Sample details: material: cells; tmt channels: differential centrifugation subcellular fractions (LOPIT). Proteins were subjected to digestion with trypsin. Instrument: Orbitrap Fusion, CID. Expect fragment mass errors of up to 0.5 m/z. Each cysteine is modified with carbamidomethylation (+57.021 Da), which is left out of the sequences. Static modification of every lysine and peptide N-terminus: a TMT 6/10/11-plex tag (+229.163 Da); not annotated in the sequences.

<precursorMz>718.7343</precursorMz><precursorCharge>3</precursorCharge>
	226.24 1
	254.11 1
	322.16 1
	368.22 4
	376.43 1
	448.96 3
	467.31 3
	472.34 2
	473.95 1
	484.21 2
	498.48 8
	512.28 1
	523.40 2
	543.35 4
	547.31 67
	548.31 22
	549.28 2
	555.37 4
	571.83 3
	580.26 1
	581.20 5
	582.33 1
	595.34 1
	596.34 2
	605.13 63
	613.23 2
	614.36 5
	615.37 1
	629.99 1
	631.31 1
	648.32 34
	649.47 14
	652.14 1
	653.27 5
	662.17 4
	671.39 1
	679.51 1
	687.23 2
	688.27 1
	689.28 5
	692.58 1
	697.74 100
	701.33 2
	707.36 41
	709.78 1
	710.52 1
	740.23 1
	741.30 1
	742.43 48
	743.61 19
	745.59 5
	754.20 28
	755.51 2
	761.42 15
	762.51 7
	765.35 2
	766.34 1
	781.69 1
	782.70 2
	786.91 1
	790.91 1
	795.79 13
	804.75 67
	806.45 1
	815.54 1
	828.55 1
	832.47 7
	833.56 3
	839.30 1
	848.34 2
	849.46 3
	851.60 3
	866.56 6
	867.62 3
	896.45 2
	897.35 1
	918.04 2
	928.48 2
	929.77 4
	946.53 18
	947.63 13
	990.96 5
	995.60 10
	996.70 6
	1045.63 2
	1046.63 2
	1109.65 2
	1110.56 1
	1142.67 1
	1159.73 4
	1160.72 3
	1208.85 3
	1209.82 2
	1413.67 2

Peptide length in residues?
The peptide has 18 residues.

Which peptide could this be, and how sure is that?
ELAAQPGVNVNALTPQFR - very high

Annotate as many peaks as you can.
y4 = 547.31, y5 = 648.32, y6 = 761.42, y7 = 832.47, y8 = 946.53, y10 = 1159.73, y13 2+ = 707.36, b3 = 543.35, b4 = 614.36, b5 = 742.43, b7 = 896.45, b8 = 995.60, b8 2+ = 498.48, b9 = 1109.65, b9 2+ = 555.37, b10 2+ = 605.13, b12 2+ = 697.74, b13 2+ = 754.20, b14 2+ = 804.75, y4 13C = 548.31, b4 13C = 615.37, y5 13C = 649.47, b5 13C = 743.61, y6 13C = 762.51, y7 13C = 833.56, b7 13C = 897.35, y8 13C = 947.63, b8 13C = 996.70, b9 13C = 1110.56, y10 13C = 1160.72

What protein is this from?
Ankyrin repeat protein (PAPYR_10338, A0ABQ8U654), residues 981 to 998.

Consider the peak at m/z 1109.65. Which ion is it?
That's b9 at m/z 1109.65, in other words the first 9 residues (ELAAQPGVN), charge 1+.

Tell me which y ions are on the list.
y4, y5, y6, y7, y8, y10 and y13.